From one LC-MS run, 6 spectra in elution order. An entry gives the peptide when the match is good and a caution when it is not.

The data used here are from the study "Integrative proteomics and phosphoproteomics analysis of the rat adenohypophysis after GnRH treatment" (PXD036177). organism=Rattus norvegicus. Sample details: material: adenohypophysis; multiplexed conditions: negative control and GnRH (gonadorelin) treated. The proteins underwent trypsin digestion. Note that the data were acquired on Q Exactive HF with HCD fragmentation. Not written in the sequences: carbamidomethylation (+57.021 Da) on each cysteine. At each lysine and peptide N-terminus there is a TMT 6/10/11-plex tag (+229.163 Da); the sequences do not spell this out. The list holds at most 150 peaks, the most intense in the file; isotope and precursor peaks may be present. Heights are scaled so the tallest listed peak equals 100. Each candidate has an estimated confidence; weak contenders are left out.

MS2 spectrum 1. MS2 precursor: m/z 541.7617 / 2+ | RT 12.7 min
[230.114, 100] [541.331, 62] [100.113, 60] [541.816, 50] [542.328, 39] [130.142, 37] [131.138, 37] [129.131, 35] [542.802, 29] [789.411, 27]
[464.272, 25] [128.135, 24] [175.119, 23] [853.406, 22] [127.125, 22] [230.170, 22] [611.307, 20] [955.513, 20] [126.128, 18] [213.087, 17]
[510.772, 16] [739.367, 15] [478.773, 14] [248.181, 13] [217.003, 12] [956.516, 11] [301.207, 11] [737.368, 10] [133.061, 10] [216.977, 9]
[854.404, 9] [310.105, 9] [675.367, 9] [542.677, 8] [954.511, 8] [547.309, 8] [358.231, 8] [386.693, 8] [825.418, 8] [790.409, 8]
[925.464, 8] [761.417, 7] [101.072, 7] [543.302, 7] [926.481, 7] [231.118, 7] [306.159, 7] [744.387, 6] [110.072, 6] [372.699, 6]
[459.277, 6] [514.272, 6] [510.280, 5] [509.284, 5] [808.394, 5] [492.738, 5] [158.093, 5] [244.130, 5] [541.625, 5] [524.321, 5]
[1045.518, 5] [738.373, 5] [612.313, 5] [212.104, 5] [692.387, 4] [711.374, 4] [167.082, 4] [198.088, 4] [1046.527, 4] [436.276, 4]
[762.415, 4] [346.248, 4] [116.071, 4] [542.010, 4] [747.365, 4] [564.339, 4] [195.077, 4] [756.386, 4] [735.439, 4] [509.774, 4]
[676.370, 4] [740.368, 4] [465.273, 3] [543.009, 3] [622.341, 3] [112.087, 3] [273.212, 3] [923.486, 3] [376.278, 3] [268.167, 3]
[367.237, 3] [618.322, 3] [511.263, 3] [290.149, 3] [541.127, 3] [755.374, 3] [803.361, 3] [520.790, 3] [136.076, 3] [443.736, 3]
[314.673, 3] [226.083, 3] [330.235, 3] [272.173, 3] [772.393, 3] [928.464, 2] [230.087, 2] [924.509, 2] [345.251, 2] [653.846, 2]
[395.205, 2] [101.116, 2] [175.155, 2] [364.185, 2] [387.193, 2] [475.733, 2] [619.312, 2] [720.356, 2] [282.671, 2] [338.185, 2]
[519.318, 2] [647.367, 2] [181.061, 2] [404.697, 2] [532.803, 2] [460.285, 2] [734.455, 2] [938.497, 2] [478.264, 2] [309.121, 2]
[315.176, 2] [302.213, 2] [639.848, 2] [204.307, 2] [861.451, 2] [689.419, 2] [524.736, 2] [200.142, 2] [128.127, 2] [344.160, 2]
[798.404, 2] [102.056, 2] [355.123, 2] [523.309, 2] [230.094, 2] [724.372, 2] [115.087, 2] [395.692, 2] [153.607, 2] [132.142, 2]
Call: AYM[+15.9949]QNPN 99%
PTMs: oxidation on M3 | Formula: C43[13C]4H72N11[15N]O15S | Backbone bonds with an ion: 6 of 6 | Observed mass: 1081.509 Da | Order not fixed by the main ion series: none
Explained peaks:
immonium Q: 101.07
reporter ion: 126.13
reporter ion: 127.13
reporter ion: 128.13
reporter ion: 128.14
reporter ion: 129.13
reporter ion: 130.14
reporter ion: 131.14
reporter ion iso1: 132.14
y1: 133.06
immonium Y: 136.08
y2-H2O: 212.10
y2-NH3: 213.09
y2: 230.11
intact tag: 230.17
y2 iso1: 231.12
a1: 273.21
b1: 301.21
b1 iso1: 302.21
y3: 344.16
a2: 436.28
b2: 464.27
b2 iso1: 465.27
b3-CH4SO: 547.31
b3: 611.31
b3 iso1: 612.31
b4-CH4SO: 675.37
b4-CH4SO iso1: 676.37
a4: 711.37
b4: 739.37
b4 iso1: 740.37
b5-CH4SO: 789.41
b5-CH4SO iso1: 790.41
a5: 825.42
b5: 853.41
b5 iso1: 854.40

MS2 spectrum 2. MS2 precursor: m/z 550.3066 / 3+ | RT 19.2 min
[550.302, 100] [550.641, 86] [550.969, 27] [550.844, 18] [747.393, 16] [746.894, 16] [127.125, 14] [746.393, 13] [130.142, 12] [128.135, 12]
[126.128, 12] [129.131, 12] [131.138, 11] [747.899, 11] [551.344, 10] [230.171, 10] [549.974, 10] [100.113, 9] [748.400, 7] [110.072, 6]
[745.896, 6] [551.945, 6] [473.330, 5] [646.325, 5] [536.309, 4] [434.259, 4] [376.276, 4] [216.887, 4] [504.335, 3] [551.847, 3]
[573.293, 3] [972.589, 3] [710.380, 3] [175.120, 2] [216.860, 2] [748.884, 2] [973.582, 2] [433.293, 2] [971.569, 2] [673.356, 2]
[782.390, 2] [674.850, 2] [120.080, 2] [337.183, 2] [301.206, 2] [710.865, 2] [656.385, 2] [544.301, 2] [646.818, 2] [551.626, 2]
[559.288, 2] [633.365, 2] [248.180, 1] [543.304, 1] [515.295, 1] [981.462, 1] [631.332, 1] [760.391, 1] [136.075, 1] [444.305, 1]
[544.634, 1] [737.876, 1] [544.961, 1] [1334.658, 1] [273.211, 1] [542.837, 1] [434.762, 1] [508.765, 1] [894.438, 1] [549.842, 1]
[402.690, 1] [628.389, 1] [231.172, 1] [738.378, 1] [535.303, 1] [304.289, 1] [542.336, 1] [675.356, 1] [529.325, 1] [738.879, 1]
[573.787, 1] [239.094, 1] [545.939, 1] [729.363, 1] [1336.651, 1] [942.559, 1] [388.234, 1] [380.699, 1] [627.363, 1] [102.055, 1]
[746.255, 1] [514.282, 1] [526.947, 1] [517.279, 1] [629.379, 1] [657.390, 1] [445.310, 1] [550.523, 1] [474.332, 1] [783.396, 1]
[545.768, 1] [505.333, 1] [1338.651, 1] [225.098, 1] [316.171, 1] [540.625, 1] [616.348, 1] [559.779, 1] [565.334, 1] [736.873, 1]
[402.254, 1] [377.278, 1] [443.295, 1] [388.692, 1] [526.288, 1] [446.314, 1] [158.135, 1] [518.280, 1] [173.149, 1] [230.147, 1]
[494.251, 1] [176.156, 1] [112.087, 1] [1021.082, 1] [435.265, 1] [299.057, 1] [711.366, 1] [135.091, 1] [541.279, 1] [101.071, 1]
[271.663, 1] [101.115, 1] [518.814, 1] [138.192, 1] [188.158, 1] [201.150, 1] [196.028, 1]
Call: ASHQEVLEAGK plus a sodium ion in place of a proton (+21.982 Da), site not determined 50%; alternatively something else 50%
Observed mass: 1647.898 Da
Explained peaks:
immonium Q: 101.07
immonium E: 102.06
immonium H: 110.07
reporter ion: 126.13
reporter ion: 127.13
reporter ion: 128.14
reporter ion: 129.13
reporter ion: 130.14
reporter ion: 131.14
a1: 273.21
b1: 301.21
y1: 376.28
y1 iso1: 377.28
b2: 388.23
b5++: 402.69
y2: 433.29
y3: 504.34
b7++: 508.77
precursor-H2O+++: 544.30
precursor-H2O+++ iso1: 544.63
precursor+++: 550.30
precursor+++ iso1: 550.64
b8++: 573.29
y4-NH3: 616.35
y9++: 631.33
y4: 633.37
y10++: 674.85
y10++ iso1: 675.36

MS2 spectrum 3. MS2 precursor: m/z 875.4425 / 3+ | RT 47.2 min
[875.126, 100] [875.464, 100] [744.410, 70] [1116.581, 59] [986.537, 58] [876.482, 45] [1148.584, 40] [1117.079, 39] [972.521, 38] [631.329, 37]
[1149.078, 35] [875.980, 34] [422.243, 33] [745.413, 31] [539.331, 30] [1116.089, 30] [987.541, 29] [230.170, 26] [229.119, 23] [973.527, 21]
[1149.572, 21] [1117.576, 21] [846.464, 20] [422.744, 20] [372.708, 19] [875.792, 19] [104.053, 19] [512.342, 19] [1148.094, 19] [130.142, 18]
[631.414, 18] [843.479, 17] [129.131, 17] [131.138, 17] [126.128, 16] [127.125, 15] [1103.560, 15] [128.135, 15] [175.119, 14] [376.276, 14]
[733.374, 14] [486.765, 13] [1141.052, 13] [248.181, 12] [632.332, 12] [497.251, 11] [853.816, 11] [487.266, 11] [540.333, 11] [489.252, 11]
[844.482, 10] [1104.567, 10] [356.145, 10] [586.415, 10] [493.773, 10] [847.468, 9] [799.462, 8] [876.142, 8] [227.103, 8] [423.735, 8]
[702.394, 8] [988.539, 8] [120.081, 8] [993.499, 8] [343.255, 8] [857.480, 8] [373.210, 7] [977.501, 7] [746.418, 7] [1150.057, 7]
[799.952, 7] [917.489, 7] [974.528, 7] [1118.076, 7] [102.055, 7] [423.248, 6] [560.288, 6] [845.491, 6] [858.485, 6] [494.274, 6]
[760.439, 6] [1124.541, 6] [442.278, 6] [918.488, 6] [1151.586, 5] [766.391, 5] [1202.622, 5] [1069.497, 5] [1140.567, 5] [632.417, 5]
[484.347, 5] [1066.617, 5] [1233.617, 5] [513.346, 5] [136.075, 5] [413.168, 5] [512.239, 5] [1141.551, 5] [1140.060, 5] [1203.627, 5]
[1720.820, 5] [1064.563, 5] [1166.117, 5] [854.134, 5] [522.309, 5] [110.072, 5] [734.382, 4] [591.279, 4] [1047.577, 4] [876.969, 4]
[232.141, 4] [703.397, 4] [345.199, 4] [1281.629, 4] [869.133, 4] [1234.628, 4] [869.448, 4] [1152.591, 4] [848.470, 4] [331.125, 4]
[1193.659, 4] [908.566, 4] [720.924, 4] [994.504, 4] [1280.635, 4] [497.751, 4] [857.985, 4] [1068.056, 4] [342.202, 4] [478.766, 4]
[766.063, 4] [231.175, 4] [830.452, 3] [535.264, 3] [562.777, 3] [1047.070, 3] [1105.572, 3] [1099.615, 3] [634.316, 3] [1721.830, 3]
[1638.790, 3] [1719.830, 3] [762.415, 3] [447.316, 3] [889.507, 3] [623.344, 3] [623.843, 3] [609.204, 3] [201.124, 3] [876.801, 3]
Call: N[+0.9840]GMTVLM[+15.9949]MGSADALPEEPSAK 70%; alternatively N[+0.9840]GMTVLMM[+15.9949]GSADALPEEPSAK 25%
Positional isomers that this scan does not fully resolve.
Observed mass: 2623.306 Da
Explained peaks for the first candidate:
immonium E: 102.06
immonium M: 104.05
reporter ion: 126.13
reporter ion: 127.13
reporter ion: 128.14
reporter ion: 129.13
reporter ion: 130.14
reporter ion: 131.14
intact tag: 230.17
intact tag iso1: 231.18
b1: 345.20
y1: 376.28
y2: 447.32
y7++: 493.77
y7++ iso1: 494.27
b4: 634.32
b5: 733.37
b5 iso1: 734.38
y5: 760.44
b6: 846.46
b6 iso1: 847.47
b6 iso2: 848.47
precursor-H2O+++: 869.45
y7: 986.54
y7 iso1: 987.54
y7 iso2: 988.54
b7: 993.50
b7 iso1: 994.50
y8: 1099.62
b8: 1124.54
b14: 1638.79

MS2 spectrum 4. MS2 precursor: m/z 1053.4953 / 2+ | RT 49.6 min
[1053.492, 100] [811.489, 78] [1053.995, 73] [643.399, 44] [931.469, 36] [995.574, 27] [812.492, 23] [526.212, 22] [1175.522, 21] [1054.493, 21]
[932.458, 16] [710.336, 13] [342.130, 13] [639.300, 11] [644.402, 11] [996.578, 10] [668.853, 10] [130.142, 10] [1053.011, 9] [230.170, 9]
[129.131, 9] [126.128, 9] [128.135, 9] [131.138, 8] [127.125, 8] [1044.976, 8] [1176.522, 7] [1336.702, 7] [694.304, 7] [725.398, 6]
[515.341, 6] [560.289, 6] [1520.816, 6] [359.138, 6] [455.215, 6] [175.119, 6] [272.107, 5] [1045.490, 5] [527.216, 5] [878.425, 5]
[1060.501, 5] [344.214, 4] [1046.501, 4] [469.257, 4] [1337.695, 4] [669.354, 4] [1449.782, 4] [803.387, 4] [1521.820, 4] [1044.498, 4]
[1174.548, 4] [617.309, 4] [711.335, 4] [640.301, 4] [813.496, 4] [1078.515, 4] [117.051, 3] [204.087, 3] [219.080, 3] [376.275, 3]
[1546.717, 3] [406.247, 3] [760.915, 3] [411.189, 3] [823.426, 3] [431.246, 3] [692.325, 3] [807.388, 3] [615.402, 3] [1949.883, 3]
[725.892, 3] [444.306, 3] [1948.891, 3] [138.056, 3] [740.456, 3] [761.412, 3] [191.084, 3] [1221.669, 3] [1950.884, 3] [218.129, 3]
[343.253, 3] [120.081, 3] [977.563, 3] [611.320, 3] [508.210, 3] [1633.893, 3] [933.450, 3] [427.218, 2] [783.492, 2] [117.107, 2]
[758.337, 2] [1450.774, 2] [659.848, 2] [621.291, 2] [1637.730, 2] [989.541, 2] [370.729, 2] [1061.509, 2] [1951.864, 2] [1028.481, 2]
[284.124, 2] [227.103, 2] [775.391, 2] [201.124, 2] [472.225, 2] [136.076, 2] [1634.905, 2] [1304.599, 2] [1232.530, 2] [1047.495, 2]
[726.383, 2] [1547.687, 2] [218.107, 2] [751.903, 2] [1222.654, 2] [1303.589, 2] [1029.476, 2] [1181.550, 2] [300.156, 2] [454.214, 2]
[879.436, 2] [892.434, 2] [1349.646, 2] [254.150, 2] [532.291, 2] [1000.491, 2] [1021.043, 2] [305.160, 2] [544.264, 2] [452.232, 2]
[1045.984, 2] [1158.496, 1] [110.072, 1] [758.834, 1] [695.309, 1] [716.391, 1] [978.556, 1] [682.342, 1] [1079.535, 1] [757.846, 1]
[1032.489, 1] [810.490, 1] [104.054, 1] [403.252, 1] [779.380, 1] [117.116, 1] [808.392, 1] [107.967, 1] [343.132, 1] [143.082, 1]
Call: NSEGWEQN[+0.9840]GLYEFFR 99%
PTMs: deamidation on N8 | Formula: C93[13C]4H133N22[15N]O30 | Backbone bonds with an ion: 11 of 14 | Observed mass: 2104.976 Da | Order not fixed by the main ion series: L10-E12
Explained peaks:
immonium F: 120.08
reporter ion: 126.13
reporter ion: 127.13
reporter ion: 128.14
reporter ion: 129.13
reporter ion: 130.14
reporter ion: 131.14
immonium Y: 136.08
y1: 175.12
intact tag: 230.17
y2-NH3: 305.16
b1: 344.21
a2: 403.25
b2: 431.25
y3-NH3: 452.23
y3: 469.26
a3: 532.29
b3: 560.29
b4: 617.31
a5: 775.39
b5: 803.39
y7: 931.47
y8-H2O: 1028.48
y8-H2O iso1: 1029.48
precursor-H2O++: 1044.50
precursor-NH3++: 1044.98
precursor++: 1053.49
precursor++ iso1: 1054.00
precursor++ iso2: 1054.49
b7: 1060.50
b7 iso1: 1061.51
b8-NH3: 1158.50
y9: 1174.55
b8: 1175.52
b8 iso1: 1176.52
b9: 1232.53
y10: 1303.59
y10 iso1: 1304.60
y12: 1546.72
b12: 1637.73

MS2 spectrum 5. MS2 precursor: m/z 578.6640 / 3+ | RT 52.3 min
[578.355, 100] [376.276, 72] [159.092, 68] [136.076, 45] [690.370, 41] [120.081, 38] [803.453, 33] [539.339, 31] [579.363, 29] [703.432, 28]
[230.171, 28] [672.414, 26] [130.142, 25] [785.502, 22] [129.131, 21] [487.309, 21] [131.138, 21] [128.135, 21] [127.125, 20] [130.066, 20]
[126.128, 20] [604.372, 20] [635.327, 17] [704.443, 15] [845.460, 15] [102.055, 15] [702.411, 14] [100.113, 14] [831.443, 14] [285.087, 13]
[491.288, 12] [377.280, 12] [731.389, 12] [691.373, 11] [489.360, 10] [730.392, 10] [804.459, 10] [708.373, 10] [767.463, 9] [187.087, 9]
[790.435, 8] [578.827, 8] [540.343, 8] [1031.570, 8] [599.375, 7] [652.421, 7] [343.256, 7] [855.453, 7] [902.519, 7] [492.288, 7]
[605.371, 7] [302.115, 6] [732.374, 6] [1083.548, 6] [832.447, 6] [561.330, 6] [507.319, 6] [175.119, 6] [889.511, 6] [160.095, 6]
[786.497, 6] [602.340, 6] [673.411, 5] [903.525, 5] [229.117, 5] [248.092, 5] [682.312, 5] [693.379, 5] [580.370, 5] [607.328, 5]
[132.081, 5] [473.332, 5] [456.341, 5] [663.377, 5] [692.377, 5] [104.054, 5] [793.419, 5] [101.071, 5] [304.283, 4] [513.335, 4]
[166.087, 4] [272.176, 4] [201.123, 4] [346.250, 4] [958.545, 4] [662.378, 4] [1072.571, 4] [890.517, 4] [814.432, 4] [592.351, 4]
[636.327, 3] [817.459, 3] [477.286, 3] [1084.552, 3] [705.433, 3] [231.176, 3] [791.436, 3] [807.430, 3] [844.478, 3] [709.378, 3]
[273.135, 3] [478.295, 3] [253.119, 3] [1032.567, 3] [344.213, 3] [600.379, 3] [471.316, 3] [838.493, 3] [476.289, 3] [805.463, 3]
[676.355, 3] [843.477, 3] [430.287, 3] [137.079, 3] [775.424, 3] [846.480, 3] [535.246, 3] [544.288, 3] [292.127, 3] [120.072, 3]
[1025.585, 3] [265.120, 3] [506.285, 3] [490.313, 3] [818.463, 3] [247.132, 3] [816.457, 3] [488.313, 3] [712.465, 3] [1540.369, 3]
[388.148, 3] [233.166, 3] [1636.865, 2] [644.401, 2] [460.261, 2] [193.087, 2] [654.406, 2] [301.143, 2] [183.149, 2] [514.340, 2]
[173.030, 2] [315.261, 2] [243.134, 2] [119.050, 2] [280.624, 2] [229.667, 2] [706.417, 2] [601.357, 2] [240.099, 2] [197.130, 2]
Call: SLMELVEYYK picked at isotope +1 90%
PTMs: only the fixed ones | Formula: C75[13C]8H131N13[15N]2O22S | Backbone bonds with an ion: 8 of 9 | Observed mass: 1732.970 Da (M+1 peak) | Order not fixed by the main ion series: S1-L2
Explained peaks:
immonium E: 102.06
immonium M: 104.05
reporter ion: 126.13
reporter ion: 127.13
reporter ion: 128.14
reporter ion: 129.13
reporter ion: 130.14
reporter ion: 131.14
immonium Y: 136.08
immonium Y iso1: 137.08
intact tag: 230.17
intact tag iso1: 231.18
y1: 376.28
y1 iso1: 377.28
b2: 430.29
y2: 539.34
y2 iso1: 540.34
b3: 561.33
a4: 662.38
a4 iso1: 663.38
b4: 690.37
b4 iso1: 691.37
b4 iso2: 692.38
y3: 702.41
b5: 803.45
b5 iso1: 804.46
b5 iso2: 805.46
y4-NH3: 814.43
y4: 831.44
y4 iso1: 832.45
b6: 902.52
b6 iso1: 903.53
y6-H2O: 1025.59
b7: 1031.57
b7 iso1: 1032.57

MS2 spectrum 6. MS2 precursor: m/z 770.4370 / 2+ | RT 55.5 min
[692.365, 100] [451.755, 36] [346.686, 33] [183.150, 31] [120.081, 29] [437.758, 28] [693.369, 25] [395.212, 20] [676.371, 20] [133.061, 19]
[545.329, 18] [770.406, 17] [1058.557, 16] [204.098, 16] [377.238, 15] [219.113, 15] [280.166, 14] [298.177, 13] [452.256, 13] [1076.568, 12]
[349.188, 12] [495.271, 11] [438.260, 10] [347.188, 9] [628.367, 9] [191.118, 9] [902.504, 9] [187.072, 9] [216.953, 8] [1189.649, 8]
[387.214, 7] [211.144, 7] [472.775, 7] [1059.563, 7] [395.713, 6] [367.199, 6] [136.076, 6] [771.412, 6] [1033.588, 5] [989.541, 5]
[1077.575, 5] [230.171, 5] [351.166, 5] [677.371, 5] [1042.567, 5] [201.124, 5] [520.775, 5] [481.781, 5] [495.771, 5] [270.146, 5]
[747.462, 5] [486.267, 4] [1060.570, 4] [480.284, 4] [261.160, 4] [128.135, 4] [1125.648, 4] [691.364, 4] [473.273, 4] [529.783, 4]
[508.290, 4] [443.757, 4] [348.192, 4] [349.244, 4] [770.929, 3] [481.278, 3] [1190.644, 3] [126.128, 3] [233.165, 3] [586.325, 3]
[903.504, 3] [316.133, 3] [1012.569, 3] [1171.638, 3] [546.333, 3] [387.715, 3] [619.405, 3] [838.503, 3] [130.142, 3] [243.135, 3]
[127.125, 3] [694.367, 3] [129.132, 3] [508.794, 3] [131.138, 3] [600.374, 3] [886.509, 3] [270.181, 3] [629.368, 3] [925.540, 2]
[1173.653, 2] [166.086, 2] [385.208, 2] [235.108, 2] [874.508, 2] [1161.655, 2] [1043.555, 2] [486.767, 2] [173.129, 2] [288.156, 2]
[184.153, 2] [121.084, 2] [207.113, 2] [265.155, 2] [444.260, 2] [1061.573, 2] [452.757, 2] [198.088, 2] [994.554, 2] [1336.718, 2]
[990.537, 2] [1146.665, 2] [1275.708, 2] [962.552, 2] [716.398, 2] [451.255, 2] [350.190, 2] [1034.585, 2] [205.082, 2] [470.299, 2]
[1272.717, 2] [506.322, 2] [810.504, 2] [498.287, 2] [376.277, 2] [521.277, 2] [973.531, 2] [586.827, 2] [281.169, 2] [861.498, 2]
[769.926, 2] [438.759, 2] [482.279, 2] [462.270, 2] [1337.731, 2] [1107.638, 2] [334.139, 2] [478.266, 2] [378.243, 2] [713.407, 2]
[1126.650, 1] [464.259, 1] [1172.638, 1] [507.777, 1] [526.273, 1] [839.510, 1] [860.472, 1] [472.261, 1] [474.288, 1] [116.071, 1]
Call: YLLQNTALEVF 90%
PTMs: only the fixed ones | Formula: C70[13C]4H115N14[15N]O20 | Backbone bonds with an ion: 9 of 10 | Observed mass: 1538.859 Da | Order not fixed by the main ion series: Y1-L2
Explained peaks:
immonium F: 120.08
immonium F iso1: 121.08
reporter ion: 126.13
reporter ion: 127.13
reporter ion: 128.14
reporter ion: 129.13
reporter ion: 130.14
reporter ion: 131.14
immonium Y: 136.08
y1: 166.09
intact tag: 230.17
y2: 265.16
b2: 506.32
b3: 619.41
b4: 747.46
b5: 861.50
b6: 962.55
b7: 1033.59
b7 iso1: 1034.59
b8: 1146.67
b9: 1275.71